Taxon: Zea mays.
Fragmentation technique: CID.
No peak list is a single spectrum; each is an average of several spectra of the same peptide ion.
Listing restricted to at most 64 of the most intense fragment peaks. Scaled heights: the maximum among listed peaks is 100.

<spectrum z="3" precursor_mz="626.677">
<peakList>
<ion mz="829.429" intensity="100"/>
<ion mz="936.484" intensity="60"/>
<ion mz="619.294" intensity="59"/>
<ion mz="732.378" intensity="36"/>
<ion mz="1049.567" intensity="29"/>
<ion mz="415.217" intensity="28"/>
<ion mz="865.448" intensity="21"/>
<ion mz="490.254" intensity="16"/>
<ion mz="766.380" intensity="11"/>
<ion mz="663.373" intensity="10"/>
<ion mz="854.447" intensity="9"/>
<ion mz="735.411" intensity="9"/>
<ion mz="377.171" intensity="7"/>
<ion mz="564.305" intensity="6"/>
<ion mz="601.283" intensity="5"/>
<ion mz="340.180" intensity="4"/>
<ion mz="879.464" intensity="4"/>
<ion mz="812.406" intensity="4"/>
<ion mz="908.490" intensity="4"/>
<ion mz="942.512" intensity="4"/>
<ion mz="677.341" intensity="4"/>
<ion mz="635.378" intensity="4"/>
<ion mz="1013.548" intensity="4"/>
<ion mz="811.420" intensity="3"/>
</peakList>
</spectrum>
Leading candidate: AVEILHAMAIPIELSDR
Match confidence: very strong
Could also be: none
Modifications: none; Calculated mass: 1877.0081 Da; Backbone bonds with an ion: 9 of 16; Order not fixed by the main ion series: A1-V2, E3-H6, A7-M8, S15-R17
Peaks accounted for: 340.180 -> internal PIE | 377.171 -> y3 | 415.217 -> y7²⁺ | 490.254 -> y4 | 601.283 -> y5-H2O | 619.294 -> y5 | 635.378 -> a6 | 663.373 -> b6 | 732.378 -> y6 | 811.420 -> y7-H2O | 812.406 -> y7-NH3 | 829.429 -> y7 | 854.447 -> y15²⁺ | 865.448 -> b8 | 908.490 -> a9 | 936.484 -> b9 | 942.512 -> y8 | 1013.548 -> y9 | 1049.567 -> b10